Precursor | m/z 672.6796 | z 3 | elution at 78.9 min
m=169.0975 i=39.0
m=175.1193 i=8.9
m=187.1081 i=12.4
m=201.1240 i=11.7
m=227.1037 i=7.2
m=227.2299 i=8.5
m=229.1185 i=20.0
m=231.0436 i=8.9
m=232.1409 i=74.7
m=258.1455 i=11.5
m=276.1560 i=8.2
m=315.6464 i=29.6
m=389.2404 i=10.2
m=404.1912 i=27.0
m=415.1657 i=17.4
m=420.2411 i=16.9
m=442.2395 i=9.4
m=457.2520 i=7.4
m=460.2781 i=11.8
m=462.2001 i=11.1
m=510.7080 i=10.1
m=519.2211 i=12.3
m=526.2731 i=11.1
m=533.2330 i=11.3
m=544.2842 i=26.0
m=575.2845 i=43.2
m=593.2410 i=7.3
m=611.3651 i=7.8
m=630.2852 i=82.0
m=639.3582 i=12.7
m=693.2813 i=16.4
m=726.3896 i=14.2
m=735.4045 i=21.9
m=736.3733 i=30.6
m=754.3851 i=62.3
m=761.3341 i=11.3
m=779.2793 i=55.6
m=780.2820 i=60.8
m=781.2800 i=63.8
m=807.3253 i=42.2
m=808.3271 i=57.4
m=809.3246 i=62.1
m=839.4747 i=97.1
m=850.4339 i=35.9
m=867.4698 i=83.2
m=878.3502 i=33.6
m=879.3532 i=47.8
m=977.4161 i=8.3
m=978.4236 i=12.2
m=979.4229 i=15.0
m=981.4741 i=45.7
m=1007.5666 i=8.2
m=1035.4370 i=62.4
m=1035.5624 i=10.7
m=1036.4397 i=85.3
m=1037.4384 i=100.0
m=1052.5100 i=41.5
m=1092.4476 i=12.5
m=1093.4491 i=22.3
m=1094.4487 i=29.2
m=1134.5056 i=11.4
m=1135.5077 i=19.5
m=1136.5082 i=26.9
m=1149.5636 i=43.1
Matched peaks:
276.1560	y2 +EK
389.2404	y3 +L
460.2781	y4 +A
735.4045	y6 +FQ
850.4339	y7 +D
981.4741	y8 +M
1052.5100	y9 +A
1149.5636	y10 +P
575.2845	y10^2+
229.1185	b2 +VE
442.2395	b4 +GR
754.3851	b8
867.4698	b9 +L
1035.5624	b11 +PA
736.3733	b8-18
201.1240	a2
258.1455	a3
726.3896	a8
839.4747	a9
1007.5666	a11
415.1657	int. PAMD
462.2001	int. DFQA
Possible identities:
1) VEGRPGASLPAMDFQALEK (prob. 99%)
Explained intensity: 34%; Bond coverage: 11 of 18; Protein's organism: Danio rerio; Observed mass: 2015.017 Da; Order not fixed by the main ion series: V1-E2, G3-R4, P5-S8, F14-Q15, E18-K19

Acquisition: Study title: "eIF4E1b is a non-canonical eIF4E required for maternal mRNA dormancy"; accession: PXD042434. Species: Danio rerio. The digesting enzyme was trypsin. Precursor fragmentation: HCD.